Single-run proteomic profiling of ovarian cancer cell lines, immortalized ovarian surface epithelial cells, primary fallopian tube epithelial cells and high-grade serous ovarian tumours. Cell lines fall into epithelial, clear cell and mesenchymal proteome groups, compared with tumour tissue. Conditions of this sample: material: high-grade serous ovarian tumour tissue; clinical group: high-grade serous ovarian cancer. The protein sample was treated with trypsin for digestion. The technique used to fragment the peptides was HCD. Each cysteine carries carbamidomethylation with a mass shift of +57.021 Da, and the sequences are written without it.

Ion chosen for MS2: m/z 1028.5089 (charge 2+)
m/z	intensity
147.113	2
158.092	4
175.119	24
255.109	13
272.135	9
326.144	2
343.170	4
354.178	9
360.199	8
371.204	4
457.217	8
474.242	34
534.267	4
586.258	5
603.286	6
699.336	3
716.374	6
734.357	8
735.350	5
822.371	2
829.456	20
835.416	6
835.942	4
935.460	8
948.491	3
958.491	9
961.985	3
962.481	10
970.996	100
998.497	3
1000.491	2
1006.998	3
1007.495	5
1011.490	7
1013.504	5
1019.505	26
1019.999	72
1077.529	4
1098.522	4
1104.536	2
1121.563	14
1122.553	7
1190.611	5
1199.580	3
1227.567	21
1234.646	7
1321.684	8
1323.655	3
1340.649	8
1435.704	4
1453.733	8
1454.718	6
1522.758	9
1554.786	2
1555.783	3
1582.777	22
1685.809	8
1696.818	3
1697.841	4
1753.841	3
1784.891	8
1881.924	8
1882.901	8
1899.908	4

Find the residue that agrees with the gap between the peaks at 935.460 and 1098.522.
The step is 163.062; tyrosine (Y) has residue mass 163.063 and matches it.

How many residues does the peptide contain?
Peptide length = 17 residues.

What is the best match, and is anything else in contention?
DRVYSNSIYELLENGQR (secure)

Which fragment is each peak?
y16++: 971.00
p-NH3++: 1020.00
y4: 474.24
p-H2O++: 1019.51
y1: 175.12
b13: 1582.78
b10: 1227.57
y7: 829.46
y9: 1121.56
b2-NH3: 255.11
y16-NH3++: 962.48
b2: 272.14
y13: 1522.76
b3-NH3: 354.18
y8: 958.49
y14: 1685.81
b8: 935.46
b12: 1453.73
y15: 1784.89
y11: 1321.68
y4-NH3: 457.22
b11: 1340.65
y3: 360.20
y10: 1234.65
y5: 603.29
y6: 716.37
b6: 735.35
y5-NH3: 586.26
b9: 1098.52
b3: 371.20
y12: 1435.70
y1-NH3: 158.09
y3-NH3: 343.17
b4: 534.27
a13 isotope: 1555.78
b14: 1696.82
y6-NH3: 699.34
b15: 1753.84
y16-H2O++: 961.99
b7: 822.37
y9-NH3: 1104.54
a13: 1554.79

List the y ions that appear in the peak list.
y1, y3, y4, y5, y6, y7, y8, y9, y10, y11, y12, y13, y14, y15 and y16.

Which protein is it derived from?
Stimulator of interferon genes protein (STING1, Q86WV6), residues 237 to 253.